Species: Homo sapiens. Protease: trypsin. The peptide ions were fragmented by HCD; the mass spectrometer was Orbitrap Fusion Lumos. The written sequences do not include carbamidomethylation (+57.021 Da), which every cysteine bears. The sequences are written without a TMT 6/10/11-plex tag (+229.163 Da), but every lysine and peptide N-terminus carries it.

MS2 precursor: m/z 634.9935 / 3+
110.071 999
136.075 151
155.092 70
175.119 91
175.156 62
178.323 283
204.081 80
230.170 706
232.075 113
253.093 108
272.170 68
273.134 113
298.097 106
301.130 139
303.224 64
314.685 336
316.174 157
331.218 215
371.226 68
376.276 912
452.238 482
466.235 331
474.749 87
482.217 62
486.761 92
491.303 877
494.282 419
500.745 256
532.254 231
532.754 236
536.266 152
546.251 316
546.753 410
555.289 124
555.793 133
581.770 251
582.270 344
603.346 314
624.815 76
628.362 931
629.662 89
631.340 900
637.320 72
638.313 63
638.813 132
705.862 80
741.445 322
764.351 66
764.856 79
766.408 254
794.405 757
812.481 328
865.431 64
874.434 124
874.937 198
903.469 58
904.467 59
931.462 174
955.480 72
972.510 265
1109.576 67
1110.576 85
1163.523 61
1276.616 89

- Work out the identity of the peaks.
  - H immonium, 110.071
- Y immonium, 136.075
- CA-CO internal, 204.081
- whole tag, 230.170
- CA internal, 232.075
- HD internal, 253.093
- YH-CO internal, 273.134
- HC internal, 298.097
- YH internal, 301.130
- a1+, 303.224
- y3++, 314.685
- b3++, 316.174
- b1+, 331.218
- y4++, 371.226
- y1+, 376.276
- b5++, 466.235
- HCAL internal, 482.217
- y6++, 486.761
- y2+, 491.303
- b2+, 494.282
- b6++, 546.251
- b6++ 13C, 546.753
- y7++, 555.289
- y7++ 13C, 555.793
- b7++, 581.770
- b7++ 13C, 582.270
- a3+, 603.346
- y3+, 628.362
- b3+, 631.340
- b8++, 638.313
- y4+, 741.445
- b10++, 764.351
- b10++ 13C, 764.856
- a4+, 766.408
- b4+, 794.405
- y5+, 812.481
- a5+, 903.469
- a5+ 13C, 904.467
- b5+, 931.462
- y6-NH3+, 955.480
- y6+, 972.510
- y7+, 1109.576
- y7+ 13C, 1110.576

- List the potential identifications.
  TYHYHCALHDK
Confidence: confident, 99%
Alternative assignments: none